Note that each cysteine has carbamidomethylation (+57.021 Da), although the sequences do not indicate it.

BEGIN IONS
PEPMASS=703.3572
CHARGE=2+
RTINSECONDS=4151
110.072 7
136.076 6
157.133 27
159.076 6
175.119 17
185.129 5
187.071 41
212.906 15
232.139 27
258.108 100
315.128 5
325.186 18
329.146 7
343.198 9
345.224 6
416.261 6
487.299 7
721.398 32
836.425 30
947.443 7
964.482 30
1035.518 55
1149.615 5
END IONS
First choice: ADAIAQDAYAAIGR
Confidence in the match: 0.99
Alternative assignments: none
Modified residues: none
Monoisotopic mass: 1404.6997 Da
Explained intensity: 85%
Bonds covered: 11 of 13
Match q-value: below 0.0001
Observed mass: 1404.700 Da
Residues whose order the peaks leave open: A1-D2, A8-Y9
Identified fragments: 136.076 [imm Y]; 157.133 [internal-AI-28]; 159.076 [a2]; 175.119 [y1]; 185.129 [internal-AI]; 187.071 [b2]; 232.139 [y2]; 258.108 [b3]; 315.128 [internal-AQD]; 345.224 [y3]; 416.261 [y4]; 487.299 [y5]; 721.398 [y7]; 836.425 [y8]; 964.482 [y9]; 1035.518 [y10]

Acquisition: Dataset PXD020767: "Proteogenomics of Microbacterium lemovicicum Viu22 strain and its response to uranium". The sample under study is from Microbacterium sp. LEw-1055. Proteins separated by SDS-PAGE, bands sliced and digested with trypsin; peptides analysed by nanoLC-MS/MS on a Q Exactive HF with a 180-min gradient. The sample: strain: Viu22. Proteins were cut into peptides with trypsin. The experiment used Q Exactive HF as its mass spectrometer.